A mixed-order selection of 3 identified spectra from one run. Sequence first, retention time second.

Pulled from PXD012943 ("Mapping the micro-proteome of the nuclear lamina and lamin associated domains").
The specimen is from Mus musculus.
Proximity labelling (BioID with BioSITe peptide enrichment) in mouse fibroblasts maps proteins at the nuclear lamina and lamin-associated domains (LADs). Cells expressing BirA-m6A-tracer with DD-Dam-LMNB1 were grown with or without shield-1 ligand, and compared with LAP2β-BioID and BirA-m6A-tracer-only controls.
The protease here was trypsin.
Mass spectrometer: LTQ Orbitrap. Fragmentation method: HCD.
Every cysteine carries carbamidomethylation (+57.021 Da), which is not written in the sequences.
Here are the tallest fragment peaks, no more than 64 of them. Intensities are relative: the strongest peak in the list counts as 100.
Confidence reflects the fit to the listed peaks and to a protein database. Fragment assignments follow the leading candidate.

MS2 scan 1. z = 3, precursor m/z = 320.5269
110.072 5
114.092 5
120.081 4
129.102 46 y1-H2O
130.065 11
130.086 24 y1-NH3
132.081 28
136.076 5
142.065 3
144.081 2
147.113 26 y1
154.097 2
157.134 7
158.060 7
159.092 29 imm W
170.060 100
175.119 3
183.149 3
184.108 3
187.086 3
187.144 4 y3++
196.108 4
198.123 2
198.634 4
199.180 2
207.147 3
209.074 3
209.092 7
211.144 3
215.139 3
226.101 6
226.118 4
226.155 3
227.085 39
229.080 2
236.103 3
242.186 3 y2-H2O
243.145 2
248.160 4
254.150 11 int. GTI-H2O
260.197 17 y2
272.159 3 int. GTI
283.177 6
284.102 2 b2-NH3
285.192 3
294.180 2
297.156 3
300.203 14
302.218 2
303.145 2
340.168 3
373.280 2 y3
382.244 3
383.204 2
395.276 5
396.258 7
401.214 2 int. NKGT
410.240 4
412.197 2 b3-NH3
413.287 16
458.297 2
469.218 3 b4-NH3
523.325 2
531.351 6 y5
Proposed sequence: WNKGTILK, confident
RT: 44.6 min

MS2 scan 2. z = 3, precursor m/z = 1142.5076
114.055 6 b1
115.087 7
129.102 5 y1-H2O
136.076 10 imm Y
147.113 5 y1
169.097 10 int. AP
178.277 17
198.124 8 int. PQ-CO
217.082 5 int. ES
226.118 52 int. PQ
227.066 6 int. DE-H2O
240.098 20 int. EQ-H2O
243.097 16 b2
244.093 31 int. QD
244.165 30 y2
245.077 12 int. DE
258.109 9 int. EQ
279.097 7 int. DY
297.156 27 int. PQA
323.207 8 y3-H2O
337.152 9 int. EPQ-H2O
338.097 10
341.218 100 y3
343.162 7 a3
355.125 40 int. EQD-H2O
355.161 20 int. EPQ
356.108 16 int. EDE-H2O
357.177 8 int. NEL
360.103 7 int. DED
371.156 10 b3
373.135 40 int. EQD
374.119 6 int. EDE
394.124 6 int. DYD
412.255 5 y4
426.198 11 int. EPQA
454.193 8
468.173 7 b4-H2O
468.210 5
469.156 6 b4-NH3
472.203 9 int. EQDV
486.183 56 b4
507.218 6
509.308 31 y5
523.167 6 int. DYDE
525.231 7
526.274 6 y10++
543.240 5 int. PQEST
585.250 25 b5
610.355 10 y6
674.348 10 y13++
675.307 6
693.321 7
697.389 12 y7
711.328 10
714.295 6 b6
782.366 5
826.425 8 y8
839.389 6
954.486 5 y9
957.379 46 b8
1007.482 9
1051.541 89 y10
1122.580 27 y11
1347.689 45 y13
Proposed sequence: [Acetyl]-AEQDVENELLDYDEDEEPQAPQESTPAPPK, confident
RT: 101.9 min

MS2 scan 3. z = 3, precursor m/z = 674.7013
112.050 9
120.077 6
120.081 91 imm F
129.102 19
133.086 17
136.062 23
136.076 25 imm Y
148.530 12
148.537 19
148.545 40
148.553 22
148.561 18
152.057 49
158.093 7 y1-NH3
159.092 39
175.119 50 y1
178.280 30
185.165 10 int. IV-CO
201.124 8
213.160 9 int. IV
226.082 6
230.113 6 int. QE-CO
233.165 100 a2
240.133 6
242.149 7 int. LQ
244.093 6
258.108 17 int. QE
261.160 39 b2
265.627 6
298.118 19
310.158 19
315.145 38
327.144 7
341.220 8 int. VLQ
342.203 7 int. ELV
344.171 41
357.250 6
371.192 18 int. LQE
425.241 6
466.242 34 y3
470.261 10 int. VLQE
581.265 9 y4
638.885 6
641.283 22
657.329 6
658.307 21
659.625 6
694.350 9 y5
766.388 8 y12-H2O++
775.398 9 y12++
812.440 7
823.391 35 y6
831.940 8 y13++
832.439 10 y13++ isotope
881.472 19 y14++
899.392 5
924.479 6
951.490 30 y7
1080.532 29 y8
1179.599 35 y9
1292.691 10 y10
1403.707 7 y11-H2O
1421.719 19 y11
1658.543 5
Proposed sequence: FIVLQELVEKEIDYQR, confident
RT: 101.8 min